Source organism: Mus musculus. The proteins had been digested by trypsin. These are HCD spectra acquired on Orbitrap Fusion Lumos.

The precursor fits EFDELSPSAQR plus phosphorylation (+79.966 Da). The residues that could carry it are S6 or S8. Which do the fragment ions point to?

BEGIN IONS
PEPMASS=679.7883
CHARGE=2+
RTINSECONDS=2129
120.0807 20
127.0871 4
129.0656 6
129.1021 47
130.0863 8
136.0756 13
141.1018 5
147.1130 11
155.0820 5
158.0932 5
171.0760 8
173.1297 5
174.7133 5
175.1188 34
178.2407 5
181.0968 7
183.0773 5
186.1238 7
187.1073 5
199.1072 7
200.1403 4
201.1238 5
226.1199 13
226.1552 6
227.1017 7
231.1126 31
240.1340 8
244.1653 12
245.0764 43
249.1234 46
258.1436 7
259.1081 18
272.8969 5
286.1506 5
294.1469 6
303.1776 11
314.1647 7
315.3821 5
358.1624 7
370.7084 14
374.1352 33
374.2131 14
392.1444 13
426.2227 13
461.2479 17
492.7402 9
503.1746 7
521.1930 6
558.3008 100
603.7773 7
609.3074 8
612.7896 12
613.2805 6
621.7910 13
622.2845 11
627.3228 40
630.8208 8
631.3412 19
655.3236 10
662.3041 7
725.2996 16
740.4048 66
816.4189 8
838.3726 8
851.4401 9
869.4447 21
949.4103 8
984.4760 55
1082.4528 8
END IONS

The peptide is EFDELS[+79.9663]PSAQR; the site is S6. Ion evidence (y4 at 461.2479 and y5 at 558.3008) fits S6, not S8.

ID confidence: 0.99
Ion assignments: 175.1188 (y1), 303.1776 (y2), 374.2131 (y3), 461.2479 (y4), 558.3008 (y5), 725.2996 (y6), 838.3726 (y7), 1082.4528 (y9), 392.1444 (b3), 521.1930 (b4), 158.0932 (y1-NH3), 286.1506 (y2-NH3), 627.3228 (y6-H3PO4), 314.1647 (y6-H3PO4++), 740.4048 (y7-H3PO4), 370.7084 (y7-H3PO4++), 869.4447 (y8-H3PO4), 949.4103 (y8-H2O), 984.4760 (y9-H3PO4), 492.7402 (y9-H3PO4++), 259.1081 (b2-H2O), 374.1352 (b3-H2O), 503.1746 (b4-H2O), 249.1234 (a2), 245.0764 (DE internal), 358.1624 (DEL internal), 120.0807 (immonium F)